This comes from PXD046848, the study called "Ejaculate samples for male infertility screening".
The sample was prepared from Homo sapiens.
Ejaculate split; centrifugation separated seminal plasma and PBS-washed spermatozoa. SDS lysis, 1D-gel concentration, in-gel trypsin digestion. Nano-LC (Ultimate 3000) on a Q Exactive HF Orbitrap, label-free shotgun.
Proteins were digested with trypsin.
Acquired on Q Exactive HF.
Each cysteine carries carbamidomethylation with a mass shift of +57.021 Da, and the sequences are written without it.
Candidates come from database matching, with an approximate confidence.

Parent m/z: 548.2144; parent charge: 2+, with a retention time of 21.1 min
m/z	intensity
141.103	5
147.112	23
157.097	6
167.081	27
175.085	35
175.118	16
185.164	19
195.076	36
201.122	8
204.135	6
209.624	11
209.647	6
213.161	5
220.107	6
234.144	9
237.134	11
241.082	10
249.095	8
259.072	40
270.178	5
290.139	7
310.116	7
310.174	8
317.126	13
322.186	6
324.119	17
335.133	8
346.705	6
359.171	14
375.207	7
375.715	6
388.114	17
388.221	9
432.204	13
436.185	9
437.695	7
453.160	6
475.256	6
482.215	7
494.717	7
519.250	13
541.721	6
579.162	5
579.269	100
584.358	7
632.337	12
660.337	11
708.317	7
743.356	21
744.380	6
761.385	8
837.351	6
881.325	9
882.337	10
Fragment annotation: 322.186 = y2 +RF | 482.215 = y3 +C | 579.269 = y4 +P | 290.139 = y4++ | 708.317 = y5 +E | 837.351 = y6 +E | 259.072 = b2 +[Gln->pyro-Glu]-QM[Oxidation] | 388.114 = b3 +E | 195.076 = b2-CH4SO | 324.119 = b3-CH4SO | 453.160 = b4-CH4SO
Potential peptides:
1. [Gln->pyro-Glu]-QM[Oxidation]EEPCRF [99%]
Mods: cyclisation to pyroglutamate on the N-terminus and oxidation on M2
Precursor mass error: -1.7 ppm
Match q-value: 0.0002
Source protein: Glycodelin (PAEP, P09466)
Location: 173-180
Measured neutral mass: 1094.414 Da